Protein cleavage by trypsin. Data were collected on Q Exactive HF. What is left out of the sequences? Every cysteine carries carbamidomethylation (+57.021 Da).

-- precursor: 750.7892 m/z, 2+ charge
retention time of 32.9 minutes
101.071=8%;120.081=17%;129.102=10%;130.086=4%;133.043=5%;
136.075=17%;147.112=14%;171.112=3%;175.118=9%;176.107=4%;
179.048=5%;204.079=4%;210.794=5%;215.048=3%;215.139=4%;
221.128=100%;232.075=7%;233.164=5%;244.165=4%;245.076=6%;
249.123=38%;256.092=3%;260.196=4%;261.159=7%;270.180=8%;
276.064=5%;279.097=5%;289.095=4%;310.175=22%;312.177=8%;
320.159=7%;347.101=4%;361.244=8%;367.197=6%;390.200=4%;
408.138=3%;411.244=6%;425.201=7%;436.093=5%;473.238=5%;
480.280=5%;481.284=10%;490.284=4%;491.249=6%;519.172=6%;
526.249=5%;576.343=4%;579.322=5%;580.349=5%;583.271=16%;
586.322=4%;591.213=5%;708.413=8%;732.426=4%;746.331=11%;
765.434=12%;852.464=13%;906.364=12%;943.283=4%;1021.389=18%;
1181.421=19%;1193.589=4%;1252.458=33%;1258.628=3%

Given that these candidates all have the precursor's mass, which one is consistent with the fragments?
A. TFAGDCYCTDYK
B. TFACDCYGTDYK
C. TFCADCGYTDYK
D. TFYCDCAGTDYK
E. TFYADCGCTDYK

It is B, TFACDCYGTDYK. Series b and y, matched ions: 9 for A, 13 for B, 9 for C, 7 for D and 6 for E.

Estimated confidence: very high, 99%
Fragment assignments: 120.08 -> Imm-F, 129.10 -> y1-H2O, 130.09 -> y1-NH3, 133.04 -> Imm-C(cam), 136.08 -> Imm-Y, 147.11 -> y1, 204.08 -> internal AC-CO, 221.13 -> a2, 232.08 -> internal AC, 249.12 -> b2, 276.06 -> internal CD, 279.10 -> internal DY, 310.18 -> y2, 320.16 -> b3, 347.10 -> internal ACD, 425.20 -> y3, 436.09 -> internal CDC, 526.25 -> y4, 583.27 -> y5, 591.21 -> y9++, 746.33 -> y6, 906.36 -> y7, 1021.39 -> y8, 1181.42 -> y9, 1252.46 -> y10